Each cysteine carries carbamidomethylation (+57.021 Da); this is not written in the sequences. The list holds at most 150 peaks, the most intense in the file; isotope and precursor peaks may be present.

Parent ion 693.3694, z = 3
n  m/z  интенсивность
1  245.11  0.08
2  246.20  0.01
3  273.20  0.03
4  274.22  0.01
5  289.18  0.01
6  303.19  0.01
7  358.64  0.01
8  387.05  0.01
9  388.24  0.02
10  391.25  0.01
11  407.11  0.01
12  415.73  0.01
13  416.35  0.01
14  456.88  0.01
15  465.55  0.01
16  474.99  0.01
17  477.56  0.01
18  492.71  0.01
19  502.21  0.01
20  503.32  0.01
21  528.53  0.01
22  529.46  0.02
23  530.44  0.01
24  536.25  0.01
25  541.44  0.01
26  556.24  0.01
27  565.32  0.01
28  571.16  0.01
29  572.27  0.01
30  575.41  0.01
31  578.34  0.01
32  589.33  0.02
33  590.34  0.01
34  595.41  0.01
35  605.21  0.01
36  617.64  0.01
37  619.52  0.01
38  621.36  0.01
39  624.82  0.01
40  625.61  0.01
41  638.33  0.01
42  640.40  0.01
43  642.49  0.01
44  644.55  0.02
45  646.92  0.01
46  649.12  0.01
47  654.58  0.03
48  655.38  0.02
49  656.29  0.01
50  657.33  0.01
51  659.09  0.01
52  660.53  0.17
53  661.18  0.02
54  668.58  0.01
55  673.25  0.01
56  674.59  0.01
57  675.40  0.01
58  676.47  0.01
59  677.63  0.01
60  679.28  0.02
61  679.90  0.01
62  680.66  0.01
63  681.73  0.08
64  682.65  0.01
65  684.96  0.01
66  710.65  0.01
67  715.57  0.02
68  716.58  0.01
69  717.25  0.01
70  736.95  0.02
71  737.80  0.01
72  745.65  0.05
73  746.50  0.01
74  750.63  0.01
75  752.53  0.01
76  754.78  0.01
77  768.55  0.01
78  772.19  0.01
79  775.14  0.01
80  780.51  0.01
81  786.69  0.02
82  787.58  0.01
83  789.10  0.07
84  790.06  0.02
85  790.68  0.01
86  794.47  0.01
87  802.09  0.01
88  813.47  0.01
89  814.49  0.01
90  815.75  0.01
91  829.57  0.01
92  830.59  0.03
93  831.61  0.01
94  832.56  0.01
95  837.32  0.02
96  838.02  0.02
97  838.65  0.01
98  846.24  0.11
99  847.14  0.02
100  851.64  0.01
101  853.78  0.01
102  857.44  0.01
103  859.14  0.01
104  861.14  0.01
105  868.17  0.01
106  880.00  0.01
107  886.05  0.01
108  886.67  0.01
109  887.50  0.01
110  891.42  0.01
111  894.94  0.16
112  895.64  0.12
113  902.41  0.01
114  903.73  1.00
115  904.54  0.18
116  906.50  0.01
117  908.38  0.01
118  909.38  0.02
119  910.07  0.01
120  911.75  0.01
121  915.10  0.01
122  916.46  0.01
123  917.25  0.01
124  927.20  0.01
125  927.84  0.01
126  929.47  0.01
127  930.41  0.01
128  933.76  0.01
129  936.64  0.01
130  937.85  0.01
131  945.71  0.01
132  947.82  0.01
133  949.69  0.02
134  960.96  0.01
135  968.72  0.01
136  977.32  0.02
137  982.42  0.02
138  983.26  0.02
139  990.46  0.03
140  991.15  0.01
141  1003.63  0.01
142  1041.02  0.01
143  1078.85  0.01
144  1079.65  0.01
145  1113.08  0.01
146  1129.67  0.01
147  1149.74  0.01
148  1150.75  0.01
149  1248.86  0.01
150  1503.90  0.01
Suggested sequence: [Delta:H(2)C(2)]-VFDNSQLVAEYAADIIRK (prob. 0.85)
PTMs: an acetaldehyde adduct on the N-terminus; Backbone bonds with an ion: 7 of 17; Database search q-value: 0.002; Taxon: Staphylococcus aureus; Neutral mass: 2077.086 Da; Order taken from the database: V1-F2, V8-D14, I15-K18
Marked peaks: 529.46 is y4, 681.73 is y12^2, 745.65 is y13^2 +Q, 789.10 is y14^2 +S, 846.24 is y15^2 +N, 903.73 is y16^2 +D, 273.20 is b2 +[Delta:H(2)C(2)]-VF, 388.24 is b3 +D, 830.59 is b7, 245.11 is a2, 894.94 is y16-17^2 or y16-18^2, 530.44 is y4 M+1, 831.61 is b7 M+1

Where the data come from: Taxonomy: Staphylococcus aureus subsp. aureus str. Newman. Recorded for this sample: strain: Newman; material: cells; medium: chemically defined medium without methionine; treatment: methionine addition after methionine deprivation; dose: 10 mM methionine; time: 240 min after methionine addition; method: Orbitrap Elite, label-free. Protein digestion was performed with trypsin. Ion dissociation was performed by CID. Fragment m/z values are accurate only to about 0.5.